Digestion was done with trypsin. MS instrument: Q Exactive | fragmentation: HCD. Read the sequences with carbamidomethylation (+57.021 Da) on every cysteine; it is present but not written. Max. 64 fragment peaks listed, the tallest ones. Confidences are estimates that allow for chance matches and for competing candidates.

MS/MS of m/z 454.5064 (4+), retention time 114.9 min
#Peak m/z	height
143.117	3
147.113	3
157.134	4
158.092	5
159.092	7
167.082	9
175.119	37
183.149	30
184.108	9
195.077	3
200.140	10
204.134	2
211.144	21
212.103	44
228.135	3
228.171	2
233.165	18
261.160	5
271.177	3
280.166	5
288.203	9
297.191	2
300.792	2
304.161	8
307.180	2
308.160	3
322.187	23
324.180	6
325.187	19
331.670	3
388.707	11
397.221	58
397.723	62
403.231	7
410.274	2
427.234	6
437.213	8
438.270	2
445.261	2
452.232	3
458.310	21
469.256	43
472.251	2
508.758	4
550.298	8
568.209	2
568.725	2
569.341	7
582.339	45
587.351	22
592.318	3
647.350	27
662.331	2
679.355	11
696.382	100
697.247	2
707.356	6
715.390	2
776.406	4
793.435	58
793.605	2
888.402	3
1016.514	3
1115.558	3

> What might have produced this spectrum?
KVTKEEWDVIEGLIR, secure, 99%

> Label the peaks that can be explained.
175.119 y1
587.351 y5
211.144 b2-NH3
458.310 y4
679.355 b11++
288.203 y2
159.092 imm. W
569.341 y5-H2O
158.092 y1-NH3
508.758 b8++
271.177 y2-NH3
1016.514 b8
228.171 b2
715.390 b6
472.251 b12+++
Another precursor seems to contribute: LPNLFFR/2 at m/z 453.76, with y2 322.187, b3 325.187, b4 438.270, y3 469.256, y4 582.339, y5 696.382, y6 793.435